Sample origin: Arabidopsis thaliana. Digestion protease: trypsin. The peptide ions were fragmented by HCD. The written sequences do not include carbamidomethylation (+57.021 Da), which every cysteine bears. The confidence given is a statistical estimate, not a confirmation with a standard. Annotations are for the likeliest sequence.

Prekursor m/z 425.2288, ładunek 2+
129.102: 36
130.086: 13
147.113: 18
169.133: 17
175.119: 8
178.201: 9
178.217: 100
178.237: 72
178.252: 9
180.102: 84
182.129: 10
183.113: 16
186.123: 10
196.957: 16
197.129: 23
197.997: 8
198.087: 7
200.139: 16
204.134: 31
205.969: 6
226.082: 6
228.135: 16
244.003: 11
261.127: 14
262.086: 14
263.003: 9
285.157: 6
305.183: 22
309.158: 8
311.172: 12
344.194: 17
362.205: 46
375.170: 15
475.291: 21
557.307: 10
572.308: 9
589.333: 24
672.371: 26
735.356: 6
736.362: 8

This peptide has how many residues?
It has 8 residues.

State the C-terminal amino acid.
Lysine [K].

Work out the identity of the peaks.
147.113 y1, 204.134 y2, 305.183 y3, 362.205 y4, 475.291 y5, 589.333 y6, 736.362 y7, 261.127 b2, 375.170 b3, 129.102 y1-H2O, 130.086 y1-NH3, 186.123 y2-H2O, 344.194 y4-H2O, 572.308 y6-NH3, 672.371 y7-CH4SO, 197.129 b2-CH4SO, 311.172 b3-CH4SO, 285.157 int NLG

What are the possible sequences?
LM[+15.9949]NLGTGK (prob. 99%)

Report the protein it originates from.
GLABROUS1 enhancer-binding protein-like 1 (GPL1, Q8VYD2), residues 343 to 350 (shared; other genes: 8).

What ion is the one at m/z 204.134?
Ion: y2. m/z: 204.134. Corresponds to the last 2 residues (GK), charge 1+.

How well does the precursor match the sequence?
The calculated m/z equals 425.2286; accordingly, the error equals +0.5 ppm.